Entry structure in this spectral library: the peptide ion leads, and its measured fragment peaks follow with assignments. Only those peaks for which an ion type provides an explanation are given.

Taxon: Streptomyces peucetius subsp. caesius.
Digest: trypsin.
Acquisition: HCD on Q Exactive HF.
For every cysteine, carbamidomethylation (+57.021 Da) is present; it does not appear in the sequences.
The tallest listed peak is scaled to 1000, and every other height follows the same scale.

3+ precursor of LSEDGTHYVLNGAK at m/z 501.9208
110.072  685 "Imm-H" / 129.103  1000 "y1-H2O" / 130.087  596 "y1-NH3"
136.076  232 "Imm-Y" / 147.113  826 "y1" / 159.077  225 "internal GT"
173.129  660 "a2" / 189.087  312 "internal SE-CO" / 201.123  338 "b2"
217.082  238 "internal SE" / 218.150  183 "y2" / 228.135  134 "internal LN"
257.161  115 "y3-H2O" / 275.173  336 "y3" / 301.129  117 "internal HY"
372.187  239 "y4-NH3" / 389.214  324 "y4" / 451.247  433 "y8(2+)"
530.286  183 "y10(2+)" / 587.791  171 "y11(2+)" / 601.371  535 "y6"
643.316  166 "y12-H2O(2+)" / 643.807  242 "b12(2+)" / 687.319  213 "y13-NH3(2+)"
695.837  585 "y13(2+)" / 747.396  224 "y7-NH3" / 764.430  541 "y7"
901.487  252 "y8"
ID confidence: 0.99